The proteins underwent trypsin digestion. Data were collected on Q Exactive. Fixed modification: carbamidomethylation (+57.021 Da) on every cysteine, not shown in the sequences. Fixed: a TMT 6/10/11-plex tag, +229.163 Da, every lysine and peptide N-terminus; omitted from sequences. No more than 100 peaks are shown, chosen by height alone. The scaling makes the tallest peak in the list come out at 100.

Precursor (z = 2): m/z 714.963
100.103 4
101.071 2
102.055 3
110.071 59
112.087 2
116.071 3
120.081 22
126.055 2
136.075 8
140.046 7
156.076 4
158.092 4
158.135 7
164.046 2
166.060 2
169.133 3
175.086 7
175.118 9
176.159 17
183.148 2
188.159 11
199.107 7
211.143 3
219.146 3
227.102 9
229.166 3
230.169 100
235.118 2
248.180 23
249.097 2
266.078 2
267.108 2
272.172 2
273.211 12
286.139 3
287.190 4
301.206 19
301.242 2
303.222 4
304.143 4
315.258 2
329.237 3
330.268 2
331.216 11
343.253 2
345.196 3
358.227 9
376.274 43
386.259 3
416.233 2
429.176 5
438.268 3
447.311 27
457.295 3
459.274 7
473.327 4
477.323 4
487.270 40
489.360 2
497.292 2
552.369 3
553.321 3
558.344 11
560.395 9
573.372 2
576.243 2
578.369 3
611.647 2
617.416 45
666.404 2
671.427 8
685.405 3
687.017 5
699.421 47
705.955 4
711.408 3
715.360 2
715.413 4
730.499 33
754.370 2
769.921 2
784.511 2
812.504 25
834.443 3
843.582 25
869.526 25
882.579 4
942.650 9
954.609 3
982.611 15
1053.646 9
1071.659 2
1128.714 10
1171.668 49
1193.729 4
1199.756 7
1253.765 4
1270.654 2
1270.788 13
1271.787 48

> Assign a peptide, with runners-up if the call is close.
AGEVIIGIAK [very high]

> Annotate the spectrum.
  102.055 Imm-E
  230.169 whole tag
  273.211 a1+
  286.139 GEV internal
  301.206 b1+
  358.227 b2+
  376.274 y1+
  447.311 y2+
  459.274 a3+
  487.270 b3+
  560.395 y3+
  617.416 y4+
  671.427 a5+
  699.421 b5+
  705.955 parent-H2O++
  730.499 y5+
  784.511 a6+
  812.504 b6+
  843.582 y6+
  869.526 b7+
  942.650 y7+
  954.609 a8+
  982.611 b8+
  1053.646 b9+
  1128.714 y9+

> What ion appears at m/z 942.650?
Ion: y7+. m/z: 942.650. Corresponds to the last 7 residues (VIIGIAK), charge 1+.